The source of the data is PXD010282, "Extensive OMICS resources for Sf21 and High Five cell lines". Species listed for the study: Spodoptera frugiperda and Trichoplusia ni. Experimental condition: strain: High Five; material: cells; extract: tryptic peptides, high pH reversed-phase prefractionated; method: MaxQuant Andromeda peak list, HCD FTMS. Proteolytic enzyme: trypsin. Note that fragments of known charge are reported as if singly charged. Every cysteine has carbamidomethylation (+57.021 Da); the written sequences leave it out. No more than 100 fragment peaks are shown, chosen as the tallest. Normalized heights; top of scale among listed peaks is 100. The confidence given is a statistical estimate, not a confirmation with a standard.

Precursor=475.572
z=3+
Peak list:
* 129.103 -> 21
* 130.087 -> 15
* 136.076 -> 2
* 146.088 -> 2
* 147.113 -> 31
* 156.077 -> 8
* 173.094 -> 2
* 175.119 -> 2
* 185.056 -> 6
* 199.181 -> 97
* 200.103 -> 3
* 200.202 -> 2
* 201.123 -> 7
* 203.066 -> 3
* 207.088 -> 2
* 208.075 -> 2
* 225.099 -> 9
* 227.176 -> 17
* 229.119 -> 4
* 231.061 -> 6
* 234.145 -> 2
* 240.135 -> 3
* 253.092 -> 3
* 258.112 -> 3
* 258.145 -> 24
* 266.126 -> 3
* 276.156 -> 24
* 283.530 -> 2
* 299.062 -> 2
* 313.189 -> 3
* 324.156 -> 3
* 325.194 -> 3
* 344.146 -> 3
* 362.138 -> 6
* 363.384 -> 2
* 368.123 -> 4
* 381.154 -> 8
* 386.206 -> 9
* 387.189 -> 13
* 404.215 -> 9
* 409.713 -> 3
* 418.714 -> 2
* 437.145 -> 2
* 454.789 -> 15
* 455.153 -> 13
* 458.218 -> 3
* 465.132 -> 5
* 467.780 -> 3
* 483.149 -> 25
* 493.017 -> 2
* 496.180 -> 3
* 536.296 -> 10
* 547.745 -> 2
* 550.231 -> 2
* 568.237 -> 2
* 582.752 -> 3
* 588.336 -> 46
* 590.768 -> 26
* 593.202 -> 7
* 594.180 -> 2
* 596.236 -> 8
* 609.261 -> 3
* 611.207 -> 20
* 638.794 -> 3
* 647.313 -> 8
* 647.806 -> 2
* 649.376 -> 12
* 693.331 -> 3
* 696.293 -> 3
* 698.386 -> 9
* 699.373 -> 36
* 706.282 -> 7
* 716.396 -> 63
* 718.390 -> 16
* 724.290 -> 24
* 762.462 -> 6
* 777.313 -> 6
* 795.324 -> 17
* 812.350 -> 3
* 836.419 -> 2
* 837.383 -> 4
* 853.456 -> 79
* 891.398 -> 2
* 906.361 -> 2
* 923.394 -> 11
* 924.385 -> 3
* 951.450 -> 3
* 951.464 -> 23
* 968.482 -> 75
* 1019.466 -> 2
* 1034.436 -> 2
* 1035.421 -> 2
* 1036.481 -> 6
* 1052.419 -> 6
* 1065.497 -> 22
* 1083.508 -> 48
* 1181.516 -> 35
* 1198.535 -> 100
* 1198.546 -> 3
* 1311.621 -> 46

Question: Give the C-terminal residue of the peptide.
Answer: Lysine [K].

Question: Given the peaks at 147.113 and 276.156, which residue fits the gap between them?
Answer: The gap comes to 129.043. The residue that fits is glutamate (E), residue mass 129.043.

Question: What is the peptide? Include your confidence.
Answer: {"LLDDN[Deamidated]HQLAQEK": "98%"}

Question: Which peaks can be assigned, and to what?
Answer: y1-18 129.10 | y1-17 130.09 | y1 147.11 | a2 199.18 | int(AQ) 200.10 | int(LD-28) 201.12 | int(DD-28) 203.07 | int(N[Deamidated]H-28) 225.10 | b2 227.18 | int(LD) 229.12 | int(DD) 231.06 | int(N[Deamidated]H) 253.09 | y2-18 258.15 | int(HQ) 266.13 | y2 276.16 | int(QLA) 313.19 | int(LDD) 344.15 | int(DN[Deamidated]H) 368.12 | int(N[Deamidated]HQ) 381.15 | y3-18 386.21 | y3-17 387.19 | y3 404.22 | y7-17(2+) 418.71 | int(DDN[Deamidated]H) 483.15 | int(DN[Deamidated]HQ) 496.18 | y5 588.34 | y10-18(2+) 590.77 | y11-18(2+) 647.31 | y11-17(2+) 647.81 | y6-18 698.39 | y6-17 699.37 | y6 716.40 | b7 837.38 | y7 853.46 | y8-17 951.45 | y8 968.48 | y9-18 1065.50 | y9 1083.51 | y10-17 1181.52 | y10 1198.54 | y11 1311.62